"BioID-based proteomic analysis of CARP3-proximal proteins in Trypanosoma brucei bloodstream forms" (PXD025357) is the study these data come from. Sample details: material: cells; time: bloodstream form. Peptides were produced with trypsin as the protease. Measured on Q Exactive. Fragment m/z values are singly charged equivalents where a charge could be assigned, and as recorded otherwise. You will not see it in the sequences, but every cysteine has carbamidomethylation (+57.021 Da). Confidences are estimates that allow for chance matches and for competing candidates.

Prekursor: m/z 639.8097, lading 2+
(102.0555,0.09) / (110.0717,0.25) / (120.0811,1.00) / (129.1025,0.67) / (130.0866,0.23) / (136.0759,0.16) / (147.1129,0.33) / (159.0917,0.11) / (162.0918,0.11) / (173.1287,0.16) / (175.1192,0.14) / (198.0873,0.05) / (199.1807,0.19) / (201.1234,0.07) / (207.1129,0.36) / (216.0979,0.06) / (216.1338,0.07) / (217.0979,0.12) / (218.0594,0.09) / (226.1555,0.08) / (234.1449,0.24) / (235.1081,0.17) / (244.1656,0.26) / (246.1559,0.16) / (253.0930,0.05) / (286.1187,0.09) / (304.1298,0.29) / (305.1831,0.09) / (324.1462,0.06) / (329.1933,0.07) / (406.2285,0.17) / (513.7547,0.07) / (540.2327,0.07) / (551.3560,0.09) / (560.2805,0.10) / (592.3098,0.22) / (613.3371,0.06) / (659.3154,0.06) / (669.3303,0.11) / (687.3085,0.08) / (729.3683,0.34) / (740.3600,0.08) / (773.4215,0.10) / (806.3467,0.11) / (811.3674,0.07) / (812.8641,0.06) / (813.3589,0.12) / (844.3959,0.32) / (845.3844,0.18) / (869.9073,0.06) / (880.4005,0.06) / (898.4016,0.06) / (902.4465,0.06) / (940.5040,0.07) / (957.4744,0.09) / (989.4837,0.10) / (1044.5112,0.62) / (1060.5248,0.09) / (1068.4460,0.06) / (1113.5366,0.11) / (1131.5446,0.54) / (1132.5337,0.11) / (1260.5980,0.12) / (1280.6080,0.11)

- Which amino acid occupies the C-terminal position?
  The residue is lysine (K).

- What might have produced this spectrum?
  FSSIDHWTASK
P(correct): 0.99

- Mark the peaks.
  147.1129 is y1+ +K, 234.1449 is y2+ +S, 305.1831 is y3+ +A, 406.2285 is y4+ +T, 592.3098 is y5+ +W, 729.3683 is y6+ +H, 844.3959 is y7+ +D, 957.4744 is y8+ +I, 1044.5112 is y9+ +S, 1131.5446 is y10+ +S, 235.1081 is b2+ +FS, 687.3085 is b6+, 129.1025 is y1-H2O+, 130.0866 is y1-NH3+, 216.1338 is y2-H2O+, 513.7547 is y9-H2O++, 1113.5366 is y10-H2O+, 217.0979 is b2-H2O+, 304.1298 is b3-H2O+, 207.1129 is a2+, 659.3154 is a6+, 173.1287 is int(SI-CO), 201.1234 is int(SI), 253.0930 is int(DH), 324.1462 is int(HW), 110.0717 is Imm-H, 120.0811 is Imm-F, 159.0917 is Imm-W

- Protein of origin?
  Calreticulin (Tb08.10K10.160, Q57YU3), residues 33 to 43; it is shared, with other genes numbering 1.